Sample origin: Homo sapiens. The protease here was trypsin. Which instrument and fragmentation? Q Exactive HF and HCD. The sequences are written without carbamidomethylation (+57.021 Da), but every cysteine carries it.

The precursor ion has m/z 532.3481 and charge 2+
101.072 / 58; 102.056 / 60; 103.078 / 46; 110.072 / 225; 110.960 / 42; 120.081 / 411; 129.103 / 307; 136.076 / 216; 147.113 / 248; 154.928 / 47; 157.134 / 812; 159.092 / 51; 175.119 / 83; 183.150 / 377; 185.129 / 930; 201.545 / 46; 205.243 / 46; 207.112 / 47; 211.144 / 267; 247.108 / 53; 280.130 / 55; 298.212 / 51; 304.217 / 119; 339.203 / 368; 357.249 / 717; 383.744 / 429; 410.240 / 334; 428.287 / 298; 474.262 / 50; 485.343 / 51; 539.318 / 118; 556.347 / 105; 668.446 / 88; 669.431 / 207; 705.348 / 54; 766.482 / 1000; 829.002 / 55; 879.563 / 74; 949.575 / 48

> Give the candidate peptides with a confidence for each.
ALIPLQAPLK (confidence 0.99)

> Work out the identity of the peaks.
766.482 y(7), 185.129 b(2), 157.134 a(2), 357.249 y(3), 383.744 y(7)++, 183.150 internal-IP-CO, 339.203 internal-PLQ, 410.240 internal-PLQA, 129.103 y(1)-H2O, 428.287 y(4), 211.144 internal-IP, 147.113 y(1), 669.431 y(6), 539.318 y(5)-NH3, 556.347 y(5), 879.563 y(8), 101.072 immonium Q, 298.212 b(3)